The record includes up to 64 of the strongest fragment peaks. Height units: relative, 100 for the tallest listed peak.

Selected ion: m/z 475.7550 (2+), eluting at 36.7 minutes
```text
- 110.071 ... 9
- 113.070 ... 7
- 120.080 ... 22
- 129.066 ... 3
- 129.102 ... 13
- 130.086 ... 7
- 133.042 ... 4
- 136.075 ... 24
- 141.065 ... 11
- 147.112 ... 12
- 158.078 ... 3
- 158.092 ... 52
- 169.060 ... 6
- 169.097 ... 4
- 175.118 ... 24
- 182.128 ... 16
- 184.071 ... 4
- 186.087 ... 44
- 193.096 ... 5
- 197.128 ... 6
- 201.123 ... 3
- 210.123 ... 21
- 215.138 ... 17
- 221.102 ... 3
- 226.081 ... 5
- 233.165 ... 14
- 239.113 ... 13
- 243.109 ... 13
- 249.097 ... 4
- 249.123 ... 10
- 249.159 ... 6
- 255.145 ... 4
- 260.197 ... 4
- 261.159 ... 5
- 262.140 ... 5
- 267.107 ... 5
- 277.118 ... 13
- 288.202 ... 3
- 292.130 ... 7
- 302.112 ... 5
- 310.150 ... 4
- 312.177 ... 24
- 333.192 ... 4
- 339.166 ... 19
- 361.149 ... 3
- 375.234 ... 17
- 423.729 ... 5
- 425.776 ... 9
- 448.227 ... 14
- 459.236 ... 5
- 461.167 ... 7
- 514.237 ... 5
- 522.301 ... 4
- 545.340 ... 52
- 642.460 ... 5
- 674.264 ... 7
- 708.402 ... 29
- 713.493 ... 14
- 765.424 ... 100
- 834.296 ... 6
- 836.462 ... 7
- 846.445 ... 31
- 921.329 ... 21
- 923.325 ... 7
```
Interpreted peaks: {"175.118": "y1", "288.202": "y2", "375.234": "y3", "545.340": "y5", "708.402": "y6", "765.424": "y7", "836.462": "y8", "186.087": "b2", "243.109": "b3", "169.060": "b2-NH3", "226.081": "b3-NH3", "158.092": "a2", "129.066": "int(AG)", "201.123": "int(SL)", "292.130": "int(AGY)", "136.075": "immonium Y"}
Rank 1: NAGYAVSLR
Match confidence: firm
Theoretical neutral mass: 949.4981 Da | Error: -2.8 ppm | Share of listed intensity explained: 47% | Backbone bonds with an ion: 7 of 8 | Organism: Homo sapiens | Order not shown by the fragments: A5-V6

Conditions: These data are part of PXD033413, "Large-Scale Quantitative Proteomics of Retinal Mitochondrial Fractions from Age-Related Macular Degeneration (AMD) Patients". The sample analysed here came from Homo sapiens. Sample details: material: retinal pigment epithelium, organelle-enriched fraction; clinical group: early AMD (Minnesota Grading System stage 2). Protease for the digest: trypsin. MS used: Orbitrap Fusion Lumos.